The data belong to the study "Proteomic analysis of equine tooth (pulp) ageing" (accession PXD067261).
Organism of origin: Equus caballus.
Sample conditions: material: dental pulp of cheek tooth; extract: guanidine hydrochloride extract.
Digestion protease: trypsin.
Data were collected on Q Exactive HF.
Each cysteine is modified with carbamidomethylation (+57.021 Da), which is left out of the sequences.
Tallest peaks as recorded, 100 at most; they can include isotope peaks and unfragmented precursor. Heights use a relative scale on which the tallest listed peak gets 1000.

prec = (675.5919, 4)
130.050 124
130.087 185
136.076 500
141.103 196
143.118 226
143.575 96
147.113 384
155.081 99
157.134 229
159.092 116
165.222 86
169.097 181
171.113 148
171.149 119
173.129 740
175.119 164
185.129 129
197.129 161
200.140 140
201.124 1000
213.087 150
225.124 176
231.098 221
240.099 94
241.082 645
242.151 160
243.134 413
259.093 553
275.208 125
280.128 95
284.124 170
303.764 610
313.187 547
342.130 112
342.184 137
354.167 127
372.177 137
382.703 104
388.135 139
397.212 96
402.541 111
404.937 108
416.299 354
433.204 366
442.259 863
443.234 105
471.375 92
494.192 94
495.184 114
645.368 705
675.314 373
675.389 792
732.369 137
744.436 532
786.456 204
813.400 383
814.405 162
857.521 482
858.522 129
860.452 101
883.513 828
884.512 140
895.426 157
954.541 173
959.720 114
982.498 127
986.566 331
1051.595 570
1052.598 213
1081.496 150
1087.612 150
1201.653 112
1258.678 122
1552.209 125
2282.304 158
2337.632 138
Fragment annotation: 130.087 (y1-NH3); 147.113 (y1); 157.134 (a2); 185.129 (b2); 200.140 (y3-NH3 2+); 313.187 (b3); 354.167 (internal LEE-H2O); 372.177 (internal LEE); 388.135 (internal EEE); 416.299 (y3); 645.368 (y5); 744.436 (y6); 813.400 (b7); 814.405 (b7 isotope); 857.521 (y7); 858.522 (y7 isotope); 986.566 (y8); 1087.612 (y9); 1201.653 (y10); 1258.678 (y11)
Proposed peptide: IAQLEEELEEEQGNTELVNDRLK
Match confidence: 99%
Modified residues: none | Chemical formula: C113H187N31O45 | Mass error: +3.2 ppm | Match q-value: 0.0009 | Organism: Equus caballus | Order taken from the database: I1-A2, L4-E7, L8-Q12, N19-D20, R21-L22